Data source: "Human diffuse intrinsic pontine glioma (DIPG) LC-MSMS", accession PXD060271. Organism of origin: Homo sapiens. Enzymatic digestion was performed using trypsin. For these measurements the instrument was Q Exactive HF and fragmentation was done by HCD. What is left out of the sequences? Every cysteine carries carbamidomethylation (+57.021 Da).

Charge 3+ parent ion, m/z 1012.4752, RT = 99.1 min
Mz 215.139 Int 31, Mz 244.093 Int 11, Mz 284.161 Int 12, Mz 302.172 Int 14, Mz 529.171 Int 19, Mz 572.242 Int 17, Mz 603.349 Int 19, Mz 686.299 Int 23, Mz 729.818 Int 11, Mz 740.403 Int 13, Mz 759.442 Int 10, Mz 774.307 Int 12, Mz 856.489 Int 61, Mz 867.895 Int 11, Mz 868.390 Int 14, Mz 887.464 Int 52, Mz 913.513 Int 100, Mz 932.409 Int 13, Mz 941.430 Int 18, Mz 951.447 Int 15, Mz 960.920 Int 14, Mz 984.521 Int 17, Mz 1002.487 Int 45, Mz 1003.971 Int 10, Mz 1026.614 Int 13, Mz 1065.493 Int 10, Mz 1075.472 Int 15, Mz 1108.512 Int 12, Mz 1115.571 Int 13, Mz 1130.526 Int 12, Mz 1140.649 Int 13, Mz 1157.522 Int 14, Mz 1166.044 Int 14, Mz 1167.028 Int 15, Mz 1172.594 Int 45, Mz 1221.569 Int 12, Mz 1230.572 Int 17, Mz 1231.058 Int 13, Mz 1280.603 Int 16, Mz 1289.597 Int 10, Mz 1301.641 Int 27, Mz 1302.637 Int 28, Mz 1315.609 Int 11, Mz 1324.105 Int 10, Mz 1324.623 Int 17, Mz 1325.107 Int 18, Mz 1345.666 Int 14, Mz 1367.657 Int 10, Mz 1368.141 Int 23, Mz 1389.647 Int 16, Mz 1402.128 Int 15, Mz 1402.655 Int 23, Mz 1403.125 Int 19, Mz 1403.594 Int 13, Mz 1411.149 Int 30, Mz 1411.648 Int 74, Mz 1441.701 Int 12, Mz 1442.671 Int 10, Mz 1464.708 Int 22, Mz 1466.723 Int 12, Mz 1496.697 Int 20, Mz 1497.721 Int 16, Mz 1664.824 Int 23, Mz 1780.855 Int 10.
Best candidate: TLSSSTQASIEIDSLYEGIDFYTSITR with a calcium ion in place of two protons (+37.947 Da); the site is not settled (90%)
Neutral mass: 3034.404 Da
Interpreted peaks:
mz,ion
740.403,y6+
887.464,y7+
1002.487,y8+
1115.571,y9+
1172.594,y10+
1301.641,y11+
1464.708,y12+
1664.824,y14+
1130.526,y19++
1166.044,y20++
1280.603,y22++
1324.105,y23++
1411.149,y25++
215.139,b2+
302.172,b3+
1157.522,y20-NH3++
1221.569,y21-NH3++
1315.609,y23-NH3++
1402.128,y25-H2O++
284.161,b3-H2O+
1302.637,y11+ isotope
1411.648,y25++ isotope